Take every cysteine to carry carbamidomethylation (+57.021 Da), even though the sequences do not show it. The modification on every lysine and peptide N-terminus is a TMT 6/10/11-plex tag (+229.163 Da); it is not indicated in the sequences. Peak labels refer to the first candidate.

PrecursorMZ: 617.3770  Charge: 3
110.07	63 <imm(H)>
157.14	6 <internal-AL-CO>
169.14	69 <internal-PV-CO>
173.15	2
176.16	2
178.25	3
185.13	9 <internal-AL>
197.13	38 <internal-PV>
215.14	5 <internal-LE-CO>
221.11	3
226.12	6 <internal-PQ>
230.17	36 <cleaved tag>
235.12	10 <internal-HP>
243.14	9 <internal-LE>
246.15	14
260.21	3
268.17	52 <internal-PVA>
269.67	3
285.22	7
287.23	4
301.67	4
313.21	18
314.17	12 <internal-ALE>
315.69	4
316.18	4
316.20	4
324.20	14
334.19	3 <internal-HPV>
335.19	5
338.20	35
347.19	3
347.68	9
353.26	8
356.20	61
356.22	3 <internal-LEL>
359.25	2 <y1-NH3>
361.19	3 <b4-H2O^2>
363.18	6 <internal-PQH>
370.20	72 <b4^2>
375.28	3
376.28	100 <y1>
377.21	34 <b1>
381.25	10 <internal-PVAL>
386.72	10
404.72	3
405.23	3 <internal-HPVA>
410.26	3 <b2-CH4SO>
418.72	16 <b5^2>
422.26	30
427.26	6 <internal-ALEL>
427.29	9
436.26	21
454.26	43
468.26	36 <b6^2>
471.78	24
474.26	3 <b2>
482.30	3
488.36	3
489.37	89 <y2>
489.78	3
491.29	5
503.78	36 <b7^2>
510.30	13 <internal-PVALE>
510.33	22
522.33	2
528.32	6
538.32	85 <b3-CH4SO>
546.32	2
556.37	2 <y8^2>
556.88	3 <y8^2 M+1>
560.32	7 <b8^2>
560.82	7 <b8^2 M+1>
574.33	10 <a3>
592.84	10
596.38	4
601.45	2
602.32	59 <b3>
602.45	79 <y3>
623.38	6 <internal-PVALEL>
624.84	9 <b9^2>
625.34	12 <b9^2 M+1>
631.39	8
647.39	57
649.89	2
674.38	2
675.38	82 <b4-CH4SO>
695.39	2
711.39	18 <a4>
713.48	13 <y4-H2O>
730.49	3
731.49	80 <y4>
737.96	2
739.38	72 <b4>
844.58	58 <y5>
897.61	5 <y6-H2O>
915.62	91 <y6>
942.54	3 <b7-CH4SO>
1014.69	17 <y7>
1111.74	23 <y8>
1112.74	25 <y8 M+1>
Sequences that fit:
1. M(+15.99)PQHPVALELIK	99%
Calculated mass: 1849.0901 Da
Precursor mass error: +10.3 ppm
Share of listed intensity explained: 76%
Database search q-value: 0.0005

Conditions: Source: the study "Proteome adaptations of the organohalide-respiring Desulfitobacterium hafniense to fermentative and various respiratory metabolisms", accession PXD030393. The biological material was derived from Desulfitobacterium hafniense DCB-2. Conditions of this sample: strain: DCB-2; material: cells; extract: OFF-Gel peptide fraction; fraction: 09. Proteins were cut into peptides with trypsin. Fragmentation by HCD; spectra measured on Orbitrap Fusion Lumos.